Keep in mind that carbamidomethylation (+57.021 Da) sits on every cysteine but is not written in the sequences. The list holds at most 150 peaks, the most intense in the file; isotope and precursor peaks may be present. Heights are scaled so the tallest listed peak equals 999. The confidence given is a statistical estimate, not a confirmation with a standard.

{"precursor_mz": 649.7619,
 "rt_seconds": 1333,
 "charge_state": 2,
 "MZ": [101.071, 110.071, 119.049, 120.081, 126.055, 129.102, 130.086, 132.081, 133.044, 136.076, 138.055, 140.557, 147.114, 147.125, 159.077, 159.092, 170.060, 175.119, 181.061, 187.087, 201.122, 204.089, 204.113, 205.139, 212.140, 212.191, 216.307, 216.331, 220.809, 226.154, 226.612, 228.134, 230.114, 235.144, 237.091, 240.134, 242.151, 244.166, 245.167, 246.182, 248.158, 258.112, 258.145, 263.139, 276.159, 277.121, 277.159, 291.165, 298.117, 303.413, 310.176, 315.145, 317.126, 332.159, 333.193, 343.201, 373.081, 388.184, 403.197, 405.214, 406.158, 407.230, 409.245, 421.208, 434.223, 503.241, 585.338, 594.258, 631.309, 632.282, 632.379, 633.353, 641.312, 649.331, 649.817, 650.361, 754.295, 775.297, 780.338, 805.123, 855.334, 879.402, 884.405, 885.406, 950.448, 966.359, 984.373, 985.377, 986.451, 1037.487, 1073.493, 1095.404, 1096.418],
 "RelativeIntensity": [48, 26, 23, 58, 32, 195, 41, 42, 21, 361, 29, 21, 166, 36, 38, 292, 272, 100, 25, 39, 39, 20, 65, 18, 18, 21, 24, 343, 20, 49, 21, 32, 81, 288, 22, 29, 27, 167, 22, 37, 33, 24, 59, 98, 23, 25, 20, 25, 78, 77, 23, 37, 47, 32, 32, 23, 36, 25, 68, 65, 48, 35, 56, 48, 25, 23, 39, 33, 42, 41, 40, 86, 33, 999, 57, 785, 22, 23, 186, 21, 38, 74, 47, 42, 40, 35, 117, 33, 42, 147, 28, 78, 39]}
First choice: WQETCCDATK [99%]
Modifications: only the fixed ones
Mass error: +1.9 ppm
Intensity explained: 17%
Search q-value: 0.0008
From protein: BAR/IMD domain-containing adapter protein 2-like 1 (Baiap2l1, Q9DBJ3)
Location: 225-234
Taxon: Mus musculus
Stretches of unproven order: W1-Q2, D7-A8
Peaks accounted for: y1 = 147.11, y2 = 248.16, y4 = 434.22, y5 = 594.26, y6 = 754.30, y7 = 855.33, y8 = 984.37, b2 = 315.15, y1-H2O = 129.10, y1-NH3 = 130.09, y8-H2O = 966.36, y9-NH3 = 1095.40, b2-NH3 = 298.12, imm Q = 101.07, imm C(cam) = 133.04, imm W = 159.09, y8 M+1 = 985.38

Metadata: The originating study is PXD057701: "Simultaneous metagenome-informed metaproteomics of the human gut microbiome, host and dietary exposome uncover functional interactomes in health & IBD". The study covers Homo sapiens and Mus musculus. The sample was digested using trypsin. The method of fragmentation was HCD.